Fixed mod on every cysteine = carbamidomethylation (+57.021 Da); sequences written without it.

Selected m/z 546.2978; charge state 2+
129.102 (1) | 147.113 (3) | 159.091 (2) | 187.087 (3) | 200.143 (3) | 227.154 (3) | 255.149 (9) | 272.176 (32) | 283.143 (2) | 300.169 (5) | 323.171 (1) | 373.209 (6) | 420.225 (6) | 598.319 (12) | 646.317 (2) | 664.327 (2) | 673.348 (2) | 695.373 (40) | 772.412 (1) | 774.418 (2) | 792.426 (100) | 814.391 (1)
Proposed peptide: WIPPPQPEK
Estimated probability: 99%
Modifications: none | Calculated monoisotopic mass: 1090.5811 Da | Mass error: -0.1 ppm | Share of listed intensity explained: 89% | Bonds covered: 5 of 8 | From protein: Tropomodulin-1 isoform X1 (LOC113500422, A0A7E5W8N8) | Residues: 145-153 | Species: Trichoplusia ni | Measured neutral mass: 1090.581 Da | Order not fixed by the main ion series: W1-I2, P5-Q6, P7-E8
Peak assignments:
147.113: y(1)
373.209: y(3)
598.319: y(5)
695.373: y(6)
792.426: y(7)
300.169: b(2)
129.102: y(1)-H2O
774.418: y(7)-H2O
272.176: a(2)
323.171: internal-PPQ
420.225: internal-PPPQ
646.317: internal-PPPQPE
159.091: W immonium

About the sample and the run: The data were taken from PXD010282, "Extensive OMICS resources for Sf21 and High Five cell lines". The study's record names Spodoptera frugiperda and Trichoplusia ni. Experimental condition: strain: High Five; material: cells; extract: tryptic peptides, high pH reversed-phase prefractionated; method: MaxQuant Andromeda peak list, HCD FTMS. The proteins were cleaved with trypsin. These are deconvoluted peaks, so an ion of higher charge, the precursor included, can appear at its 1+ m/z.